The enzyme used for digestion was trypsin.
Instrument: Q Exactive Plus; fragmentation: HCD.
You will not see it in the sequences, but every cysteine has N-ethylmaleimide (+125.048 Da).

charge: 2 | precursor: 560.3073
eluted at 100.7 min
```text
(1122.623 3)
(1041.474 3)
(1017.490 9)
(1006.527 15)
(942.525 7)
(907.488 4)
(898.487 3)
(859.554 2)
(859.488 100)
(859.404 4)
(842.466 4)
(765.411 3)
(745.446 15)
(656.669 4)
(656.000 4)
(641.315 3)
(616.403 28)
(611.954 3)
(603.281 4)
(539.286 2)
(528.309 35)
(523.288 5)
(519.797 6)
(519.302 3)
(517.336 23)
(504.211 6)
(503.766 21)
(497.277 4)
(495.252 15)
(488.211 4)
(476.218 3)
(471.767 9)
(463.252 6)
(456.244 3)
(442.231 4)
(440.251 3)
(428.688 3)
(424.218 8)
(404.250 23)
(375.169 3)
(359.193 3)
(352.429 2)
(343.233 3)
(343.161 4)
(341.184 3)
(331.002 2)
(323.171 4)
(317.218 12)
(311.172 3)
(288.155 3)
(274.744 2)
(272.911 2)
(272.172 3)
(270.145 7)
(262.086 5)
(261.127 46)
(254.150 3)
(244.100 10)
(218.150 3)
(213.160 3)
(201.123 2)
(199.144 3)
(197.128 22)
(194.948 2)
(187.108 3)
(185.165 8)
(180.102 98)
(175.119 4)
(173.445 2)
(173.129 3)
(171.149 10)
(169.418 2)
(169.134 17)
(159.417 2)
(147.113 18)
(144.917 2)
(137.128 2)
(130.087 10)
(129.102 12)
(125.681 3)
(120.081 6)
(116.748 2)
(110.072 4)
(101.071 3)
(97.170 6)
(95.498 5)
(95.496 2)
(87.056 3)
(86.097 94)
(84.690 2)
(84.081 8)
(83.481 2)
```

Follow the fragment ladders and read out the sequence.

Taking the precursor at m/z 560.3073 with its charge of 2+, we get a neutral mass of 1118.600 Da.

From a start of water plus a proton (19.018), the y ions read from the C-terminal end:
y1 147.113: +128.095 = K
y3 317.218: +170.105 = a gap that could be A + V, or G + L/I
y4 404.250: +87.032 = S
y5 517.336: +113.086 = L/I
y6 616.403: +99.067 = V
y7 745.446: +129.043 = E
y8 859.488: +114.042 = N
y9 1006.527: +147.039 = M(+15.99)
From the end of the y ladder to the whole peptide (MH+): 113.08 = L/I

b series (read from the N-terminus; start 1.007, a proton):
b2 261.127: +260.120 = a gap that could be L/I + M(+15.99), or P + Y
b3 375.169: +114.042 = N
b4 504.211: +129.042 = E
b5 603.281: +99.070 = V

Reading, N- to C-terminus: LM(+15.99)NEVLS[170.105 Da]K (unresolved stretches are given as masses). Mass does not tell L from I, so L stands for either.

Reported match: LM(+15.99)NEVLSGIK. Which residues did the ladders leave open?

GI accounts for the 170.105 gap (calc. 170.106).
The peptide's calculated mass is 1118.601 Da.

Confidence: very strong, 99%
Peak assignments: y8 859.488 | immonium L/I 86.097 | b2 261.127 | parent-CH4SO^2+ 528.309 | y6 616.403 | y4 404.250 | y5 517.336 | b2-CH4SO 197.128 | y9^2+ 503.766 | y1 147.113 | y7 745.446 | y9 1006.527 | y9-NH3^2+ 495.252 | y3 317.218 | y1-H2O 129.102 | y1-NH3 130.087 | y9-CH4SO^2+ 471.767 | immonium K-NH3 84.081 | VL-CO internal 185.165 | y9-CH4SO 942.525 | b4 504.211 | M(+15.99)N internal 262.086 | NEV internal 343.161 | b5 603.281 | y8-NH3 842.466 | b3 375.169 | NEVL internal 456.244 | immonium N 87.056 | LS-CO internal 173.129 | b3-CH4SO 311.172 | VL internal 213.160 | a4 476.218 | LS internal 201.123 | b5-CH4SO 539.286